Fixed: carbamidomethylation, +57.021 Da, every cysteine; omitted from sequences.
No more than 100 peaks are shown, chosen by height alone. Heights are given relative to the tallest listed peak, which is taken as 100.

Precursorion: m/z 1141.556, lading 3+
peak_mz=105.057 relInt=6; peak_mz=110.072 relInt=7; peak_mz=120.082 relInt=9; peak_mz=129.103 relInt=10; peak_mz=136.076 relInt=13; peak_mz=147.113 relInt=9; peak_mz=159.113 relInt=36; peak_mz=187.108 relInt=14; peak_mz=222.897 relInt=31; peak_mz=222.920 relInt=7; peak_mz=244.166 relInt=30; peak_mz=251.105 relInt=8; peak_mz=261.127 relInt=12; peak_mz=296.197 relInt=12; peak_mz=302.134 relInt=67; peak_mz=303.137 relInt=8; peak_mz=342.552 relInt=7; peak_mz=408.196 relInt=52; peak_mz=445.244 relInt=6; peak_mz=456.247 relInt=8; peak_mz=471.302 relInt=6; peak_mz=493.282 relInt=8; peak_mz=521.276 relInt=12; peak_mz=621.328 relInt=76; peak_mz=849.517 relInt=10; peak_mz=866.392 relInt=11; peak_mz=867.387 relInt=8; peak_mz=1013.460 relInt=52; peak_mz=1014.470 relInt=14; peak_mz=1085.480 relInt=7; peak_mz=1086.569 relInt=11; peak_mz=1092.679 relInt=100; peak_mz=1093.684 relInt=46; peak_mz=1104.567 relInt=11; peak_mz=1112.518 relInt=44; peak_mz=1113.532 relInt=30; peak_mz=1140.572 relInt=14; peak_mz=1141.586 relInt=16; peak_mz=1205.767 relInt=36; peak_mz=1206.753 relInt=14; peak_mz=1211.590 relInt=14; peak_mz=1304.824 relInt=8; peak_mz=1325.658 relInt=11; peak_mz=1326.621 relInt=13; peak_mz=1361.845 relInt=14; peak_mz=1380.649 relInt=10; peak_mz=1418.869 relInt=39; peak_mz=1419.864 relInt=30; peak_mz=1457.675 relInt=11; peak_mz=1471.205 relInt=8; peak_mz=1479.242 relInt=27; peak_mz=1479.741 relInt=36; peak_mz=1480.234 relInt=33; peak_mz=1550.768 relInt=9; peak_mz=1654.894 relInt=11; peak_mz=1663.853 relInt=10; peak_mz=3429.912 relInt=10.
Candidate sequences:
  SVDYPCLLRPSYVLSGSAMNVVFSEDEMKK selected as M+1 - fairly confident
Formula: C150H237N37O48S3
Backbone bonds with an ion: 11 of 29
Protein's organism: Homo sapiens
Neutral mass: 3421.646 Da (M+1 peak)
Order not shown by the fragments: S1-V2, P5-V13, S15-M19, S24-K29
Fragment assignments:
immonium F 120.082
y1-H2O 129.103
immonium Y 136.076
y1 147.113
a2 159.113
b2 187.108
b3 302.134
b3 13C 303.137
y7 866.392
y7 13C 867.387
y8 1013.460
y8 13C 1014.470
y9 1112.518
y10 1211.590
y11 1325.658
y26++ 1479.242
y26++ 13C 1479.741
y26++ 13C2 1480.234
b13 1550.768
b14 1663.853

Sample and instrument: The sample was taken from Homo sapiens. Conditions of this sample: material: liver tissue; method: LC-MS/MS, Q Exactive HF. For digestion, trypsin was used. Fragmentation mode: HCD.